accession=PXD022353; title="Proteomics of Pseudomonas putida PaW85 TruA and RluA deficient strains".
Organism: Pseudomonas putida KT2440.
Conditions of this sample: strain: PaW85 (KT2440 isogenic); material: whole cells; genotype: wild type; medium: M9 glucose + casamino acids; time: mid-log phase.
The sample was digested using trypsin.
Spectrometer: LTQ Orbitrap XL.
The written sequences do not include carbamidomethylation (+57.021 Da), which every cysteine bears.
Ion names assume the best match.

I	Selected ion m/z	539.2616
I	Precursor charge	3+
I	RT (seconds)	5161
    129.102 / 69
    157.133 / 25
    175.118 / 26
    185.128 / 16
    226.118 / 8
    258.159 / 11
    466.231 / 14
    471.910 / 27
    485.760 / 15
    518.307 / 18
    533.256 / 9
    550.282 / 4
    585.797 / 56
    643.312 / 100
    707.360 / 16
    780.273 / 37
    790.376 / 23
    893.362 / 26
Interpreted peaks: 175.118 [y1] | 471.910 [y11^3] | 485.760 [y7^2] | 533.256 [precursor-H2O^3] | 550.282 [y8^2] | 585.797 [y9^2] | 643.312 [y10^2] | 707.360 [y11^2]
Peptide matches: {"SDKDAEFTYIRDR": "very high, 99%"}
Formula: C69H106N20O25
Calculated mass: 1614.7638 Da
Precursor error: -0.5 ppm
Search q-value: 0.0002
Protein: Tail-specific protease prc (prc, Q88M55)
Precursor neutral mass: 1614.763 Da
Order not shown by the fragments: S1-D2, F7-D12